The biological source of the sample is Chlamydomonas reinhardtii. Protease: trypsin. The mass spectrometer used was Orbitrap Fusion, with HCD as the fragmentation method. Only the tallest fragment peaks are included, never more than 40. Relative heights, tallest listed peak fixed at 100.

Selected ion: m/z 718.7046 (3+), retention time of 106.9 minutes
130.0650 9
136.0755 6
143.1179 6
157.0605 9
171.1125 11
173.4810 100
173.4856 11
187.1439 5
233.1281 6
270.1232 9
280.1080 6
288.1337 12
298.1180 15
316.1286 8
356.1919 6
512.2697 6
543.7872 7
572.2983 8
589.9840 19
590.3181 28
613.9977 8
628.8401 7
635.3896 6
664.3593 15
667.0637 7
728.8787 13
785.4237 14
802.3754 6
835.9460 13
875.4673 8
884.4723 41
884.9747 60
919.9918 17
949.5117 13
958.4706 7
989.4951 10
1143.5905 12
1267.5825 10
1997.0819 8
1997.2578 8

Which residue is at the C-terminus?
Arginine, symbol R.

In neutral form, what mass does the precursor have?
The calculation (m/z − 1.00728) × 3 returns 2153.092 Da.

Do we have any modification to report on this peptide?
No reportable modification.

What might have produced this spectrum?
1. EWAPTIEALGHGEQTVLFR	0.99

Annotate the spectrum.
288.1337 → a2
298.1180 → b2-H2O
316.1286 → b2
512.2697 → internal PTIEA
543.7872 → y9^2
572.2983 → y10^2
589.9840 → y16^3
590.3181 → y16^3 iso1
628.8401 → y11^2
635.3896 → y5
664.3593 → y12^2
728.8787 → y13^2
785.4237 → y14^2
802.3754 → b15-NH3^2
835.9460 → y15^2
875.4673 → y7-NH3
884.4723 → y16^2
884.9747 → y16^2 iso1
919.9918 → y17^2
949.5117 → y8
1143.5905 → y10